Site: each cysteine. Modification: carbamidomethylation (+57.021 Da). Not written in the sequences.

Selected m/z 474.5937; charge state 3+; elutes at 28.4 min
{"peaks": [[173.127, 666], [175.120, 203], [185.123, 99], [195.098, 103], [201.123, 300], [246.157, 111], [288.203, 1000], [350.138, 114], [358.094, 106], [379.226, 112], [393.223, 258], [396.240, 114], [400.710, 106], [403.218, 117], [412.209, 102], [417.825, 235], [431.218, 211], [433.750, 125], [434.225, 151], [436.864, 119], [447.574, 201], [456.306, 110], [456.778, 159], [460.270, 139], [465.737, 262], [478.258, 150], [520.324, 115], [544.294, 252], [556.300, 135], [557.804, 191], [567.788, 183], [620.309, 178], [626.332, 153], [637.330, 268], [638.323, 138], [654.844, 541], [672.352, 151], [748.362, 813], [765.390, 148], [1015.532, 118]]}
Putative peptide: IGHVHIQYADIR
Estimated confidence: almost certain, 99%
PTMs: none | Theoretical neutral mass: 1420.7575 Da | Precursor error: +1.2 ppm | Explained intensity: 53% | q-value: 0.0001 | Protein match: Trehalose-phosphatase (TGME49_297720, S8FBG9) | Position in protein: 495-506
Fragment assignments: {"288.203": "y(2)", "748.362": "y(6)-NH3", "654.844": "y(11)++", "637.330": "y(5)", "393.223": "b(7)++", "544.294": "b(5)", "431.218": "GHVH internal", "175.120": "y(1)", "557.804": "y(9)++", "567.788": "b(10)++", "620.309": "y(5)-NH3", "626.332": "y(10)++", "765.390": "y(6)", "1015.532": "y(8)", "350.138": "YAD internal"}

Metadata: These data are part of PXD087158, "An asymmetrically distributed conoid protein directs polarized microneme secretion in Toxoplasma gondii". Taxon: Toxoplasma gondii ME49. Biotinylated proteins enriched on streptavidin magnetic beads, separated by SDS-PAGE, in-gel reduced, alkylated and trypsin-digested; peptides analysed by LC-MS/MS on Orbitrap Astral and Orbitrap Eclipse. Experimental condition: extract: streptavidin enrichment of biotinylated proteins, in-gel tryptic digest. Proteolysis was carried out with trypsin.